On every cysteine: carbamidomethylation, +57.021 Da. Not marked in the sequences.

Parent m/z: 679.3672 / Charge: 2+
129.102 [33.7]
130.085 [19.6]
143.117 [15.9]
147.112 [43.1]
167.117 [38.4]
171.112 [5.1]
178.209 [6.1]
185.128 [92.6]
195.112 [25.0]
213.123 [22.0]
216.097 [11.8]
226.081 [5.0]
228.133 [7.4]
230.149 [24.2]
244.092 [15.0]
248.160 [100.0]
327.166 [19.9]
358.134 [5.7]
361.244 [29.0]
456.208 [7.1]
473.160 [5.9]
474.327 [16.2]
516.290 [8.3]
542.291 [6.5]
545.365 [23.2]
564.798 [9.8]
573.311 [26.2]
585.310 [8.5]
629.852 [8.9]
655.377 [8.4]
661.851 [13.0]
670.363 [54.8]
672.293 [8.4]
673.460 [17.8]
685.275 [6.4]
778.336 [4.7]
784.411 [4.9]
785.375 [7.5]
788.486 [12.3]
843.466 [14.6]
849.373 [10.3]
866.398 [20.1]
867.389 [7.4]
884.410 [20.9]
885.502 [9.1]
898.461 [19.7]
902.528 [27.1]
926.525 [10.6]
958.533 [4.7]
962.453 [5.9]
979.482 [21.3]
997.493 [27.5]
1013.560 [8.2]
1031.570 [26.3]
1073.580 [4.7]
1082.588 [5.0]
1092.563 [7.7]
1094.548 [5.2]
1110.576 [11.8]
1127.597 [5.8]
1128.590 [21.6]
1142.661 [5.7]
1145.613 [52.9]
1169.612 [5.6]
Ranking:
* (ac)-GLNENDKALITK - strong
Chemical formula: C58H100N16O21
Calculated mass: 1356.7249 Da
Explained intensity: 81%
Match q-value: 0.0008
Protein: succinate dehydrogenase (Fjoh_0676, A5FM52)
Position in protein: 381-392
Protein's organism: Flavobacterium johnsoniae
Explained peaks:
y1 147.11
y2 248.16
y3 361.24
y4 474.33
y5 545.37
y6 673.46
y7 788.49
y8 902.53
y9 1031.57
y9++ 516.29
y10 1145.61
y10++ 573.31
y11++ 629.85
b2 213.12
b3 327.17
b4 456.21
b6 685.28
b8 884.41
b9 997.49
b10 1110.58
y1-H2O 129.10
y1-NH3 130.09
y2-H2O 230.15
y8-NH3 885.50
y9-H2O 1013.56
y10-H2O 1127.60
y10-NH3 1128.59
y10-NH3++ 564.80
b2-H2O 195.11
b8-H2O 866.40
b8-NH3 867.39
b9-H2O 979.48
b10-H2O 1092.56
a2 185.13
a10 1082.59
prec-H2O++ 670.36
int NE-CO 216.10
int NE-H2O 226.08
int LN 228.13
int NE 244.09
int NEN 358.13
int NEND 473.16

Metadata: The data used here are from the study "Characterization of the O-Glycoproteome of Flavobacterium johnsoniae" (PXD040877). Sample from Flavobacterium johnsoniae UW101. The sample: strain: UW101; extract: SDS-PAGE gel bands, trypsin digest. Proteins were digested with trypsin. Instrument = Orbitrap Fusion Lumos.